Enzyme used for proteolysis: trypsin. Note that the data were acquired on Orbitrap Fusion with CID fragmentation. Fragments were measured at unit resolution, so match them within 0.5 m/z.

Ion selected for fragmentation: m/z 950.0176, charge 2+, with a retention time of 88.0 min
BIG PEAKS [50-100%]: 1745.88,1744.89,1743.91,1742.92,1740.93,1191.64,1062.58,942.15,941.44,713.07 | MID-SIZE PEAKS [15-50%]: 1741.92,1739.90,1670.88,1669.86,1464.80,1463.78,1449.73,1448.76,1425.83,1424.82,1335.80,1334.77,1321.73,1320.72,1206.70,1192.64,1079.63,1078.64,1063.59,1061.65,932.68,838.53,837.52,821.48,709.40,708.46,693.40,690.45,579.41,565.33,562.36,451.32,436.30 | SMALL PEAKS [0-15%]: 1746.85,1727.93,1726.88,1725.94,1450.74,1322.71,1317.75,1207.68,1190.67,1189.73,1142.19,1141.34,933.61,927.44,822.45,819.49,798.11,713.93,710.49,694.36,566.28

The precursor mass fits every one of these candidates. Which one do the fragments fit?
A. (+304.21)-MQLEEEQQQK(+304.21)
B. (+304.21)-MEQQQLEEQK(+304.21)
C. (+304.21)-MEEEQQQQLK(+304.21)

Best fit: B

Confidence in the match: confident, 99%
What each peak is:
941.44  precursor-H2O(2+)
1062.58  b6
1191.64  b7
708.46  y3
837.52  y4
451.32  y1
1192.64  b7 M+1
1320.72  b8
1449.73  b9 M+1
1448.76  b9
1321.73  b8 M+1
821.48  b4
1063.59  b6 M+1
565.33  b2
838.53  y4 M+1
436.30  b1
579.41  y2
693.40  b3
1464.80  y9 M+1
1463.78  y9
1334.77  y8
1335.80  y8 M+1
1078.64  y6
709.40  y3 M+1
690.45  y3-H2O
562.36  y2-NH3
1206.70  y7
1079.63  y6 M+1
1061.65  y6-NH3
822.45  b4 M+1
1207.68  y7 M+1
1189.73  y7-NH3
1317.75  y8-NH3
1190.67  y7-NH3 M+1
566.28  b2 M+1
694.36  b3 M+1
819.49  y4-H2O